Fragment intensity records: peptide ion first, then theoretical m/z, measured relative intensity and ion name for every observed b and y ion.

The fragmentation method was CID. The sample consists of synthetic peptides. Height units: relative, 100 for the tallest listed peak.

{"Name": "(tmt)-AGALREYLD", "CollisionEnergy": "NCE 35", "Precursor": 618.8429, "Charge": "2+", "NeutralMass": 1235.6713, "mass_to_charge": [247.129,301.207,349.729,358.229,414.250,429.266,495.782,539.235,542.350,552.324,695.336,698.451,808.420,879.457,936.479,990.557], "I": [3,6,12,4,21,10,50,2,12,100,3,1,5,3,20,7], "ion": ["y2","b1","b5^2","b2","b6^2","b3","b7^2","y4","b4","b8^2","y5","b5","y6","y7","y8","b7"]}

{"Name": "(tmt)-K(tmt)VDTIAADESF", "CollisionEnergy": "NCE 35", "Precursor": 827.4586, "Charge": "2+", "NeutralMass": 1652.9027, "mass_to_charge": [497.188,508.331,543.850,568.225,579.368,587.428,636.882,639.262,686.497,701.403,744.919,801.523,853.394,902.571,1015.655,1086.692,1157.729,1272.756,1401.799], "I": [8,18,31,5,18,7,100,3,3,76,32,22,2,4,11,8,6,3,1], "ion": ["y4","b5^2","b6^2","y5","b7^2","b1","b8^2","y6","b2","b9^2","b10^2","b3","y8","b4","b5","b6","b7","b8","b9"]}

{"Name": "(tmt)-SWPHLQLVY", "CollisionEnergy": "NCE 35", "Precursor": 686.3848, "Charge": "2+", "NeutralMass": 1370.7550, "mass_to_charge": [369.200,425.742,489.772,503.282,522.292,546.314,595.848,737.393,850.477,869.488,978.536], "I": [5,5,45,3,5,88,100,5,7,2,2], "ion": ["b4^2","b5^2","b6^2","b2","y4","b7^2","b8^2","b4","b5","y7","b6"]}

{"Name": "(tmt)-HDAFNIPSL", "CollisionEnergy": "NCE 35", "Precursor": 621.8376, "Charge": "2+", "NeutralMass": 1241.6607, "mass_to_charge": [219.134,316.187,350.684,407.706,429.271,464.248,512.774,553.293,556.290,700.362,814.405,927.489], "I": [2,52,1,12,3,18,5,2,6,2,5,100], "ion": ["y2","y3","b4^2","b5^2","y4","b6^2","b7^2","b3","b8^2","b4","b5","b6"]}

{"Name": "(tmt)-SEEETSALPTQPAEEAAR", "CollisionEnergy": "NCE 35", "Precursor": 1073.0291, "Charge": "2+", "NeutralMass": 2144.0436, "mass_to_charge": [317.193,446.236,575.278,646.315,704.330,743.368,805.378,871.427,892.410,963.447,972.474,1076.531,1173.584,1182.611,1253.648,1274.631,1340.680,1402.690,1441.728,1570.771,1699.813,1828.856,1899.902,1970.939], "I": [6,23,22,2,28,51,20,7,42,100,7,36,2,36,20,5,22,16,23,12,10,5,1,3], "ion": ["y3","y4","y5","y6","b4","y7","b5","y8","b6","b7","y9","b8","b9","y11","y12","b10","y13","b11","y14","y15","y16","y17","b16","b17"]}

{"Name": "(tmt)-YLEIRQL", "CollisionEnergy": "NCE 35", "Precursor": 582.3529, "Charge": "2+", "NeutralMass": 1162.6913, "mass_to_charge": [260.160,393.234,416.262,452.776,506.318,516.806,529.346,635.360,658.388,748.444,771.472,904.545], "I": [3,12,11,50,14,17,83,100,6,18,14,3], "ion": ["y2","b1","y3","b5^2","b2","b6^2","y4","b3","y5","b4","y6","b5"]}

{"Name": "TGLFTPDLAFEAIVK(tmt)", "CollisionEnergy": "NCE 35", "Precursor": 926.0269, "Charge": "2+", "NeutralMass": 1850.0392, "mass_to_charge": [376.276,419.229,475.344,520.277,588.428,659.465,666.392,716.916,732.356,788.508,790.450,845.440,846.992,875.503,916.477,935.576,1006.613,1063.546,1119.698,1192.589,1234.724,1263.626,1331.777,1376.710,1432.825,1475.778,1579.893], "I": [29,2,35,14,18,18,13,14,3,15,7,8,6,3,23,30,27,6,5,6,2,8,100,14,15,14,2], "ion": ["y1","b4","y2","b5","y3","y4","y10^2","y11^2","b7","y5","y12^2","b8","y13^2","y14^2","b9","y6","y7","b10","y8","b11","y9","b12","y10","b13","y11","b14","y12"]}